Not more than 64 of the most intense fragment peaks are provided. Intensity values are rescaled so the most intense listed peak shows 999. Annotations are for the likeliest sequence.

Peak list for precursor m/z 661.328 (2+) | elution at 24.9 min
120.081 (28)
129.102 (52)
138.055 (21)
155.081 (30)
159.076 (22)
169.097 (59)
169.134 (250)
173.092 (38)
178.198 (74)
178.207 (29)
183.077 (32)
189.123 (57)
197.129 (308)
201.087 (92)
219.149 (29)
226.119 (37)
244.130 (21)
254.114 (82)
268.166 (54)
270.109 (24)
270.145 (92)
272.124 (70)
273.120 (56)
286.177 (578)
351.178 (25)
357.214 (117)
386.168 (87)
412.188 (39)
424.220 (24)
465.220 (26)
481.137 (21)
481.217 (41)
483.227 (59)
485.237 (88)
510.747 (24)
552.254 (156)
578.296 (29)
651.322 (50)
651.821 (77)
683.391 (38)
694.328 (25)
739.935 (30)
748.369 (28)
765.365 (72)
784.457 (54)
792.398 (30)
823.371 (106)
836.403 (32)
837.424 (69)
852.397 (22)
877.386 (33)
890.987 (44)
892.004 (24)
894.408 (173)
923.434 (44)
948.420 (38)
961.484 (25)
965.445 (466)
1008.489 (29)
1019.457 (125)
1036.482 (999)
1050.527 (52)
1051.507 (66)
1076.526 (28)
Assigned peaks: 189.123 = y2, 286.177 = y3, 357.214 = y4, 837.424 = y9, 1050.527 = y11, 201.087 = b2, 272.124 = b3, 386.168 = b4, 485.237 = b5, 823.371 = b8, 412.188 = b8(2+), 894.408 = b9, 965.445 = b10, 483.227 = b10(2+), 1036.482 = b11, 268.166 = y3-H2O, 183.077 = b2-H2O, 254.114 = b3-H2O, 877.386 = b9-NH3, 948.420 = b10-NH3, 1019.457 = b11-NH3, 173.092 = a2, 244.130 = a3, 1008.489 = a11, 159.076 = internal SA, 169.097 = internal AP, 169.134 = internal PV-CO, 197.129 = internal PV, 273.120 = internal SAN, 351.178 = internal HAAA
Hits:
#1 [Acetyl]-ASANVSNHAAAPVA	secure
Modified residues: acetylation on the N-terminus
Chemical formula: C55H88N18O20
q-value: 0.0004
Protein match: Uncharacterized protein (PHYPA_014439, A0A2K1JT24)
Measured neutral mass: 1320.641 Da
Residues whose order the peaks leave open: A1-S2, S6-H8, V13-A14

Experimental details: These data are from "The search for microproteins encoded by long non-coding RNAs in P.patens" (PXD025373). The specimen is from Physcomitrium patens. Keep in mind that nobody digested this sample with a protease before measuring it. Measured on Q Exactive HF (HCD).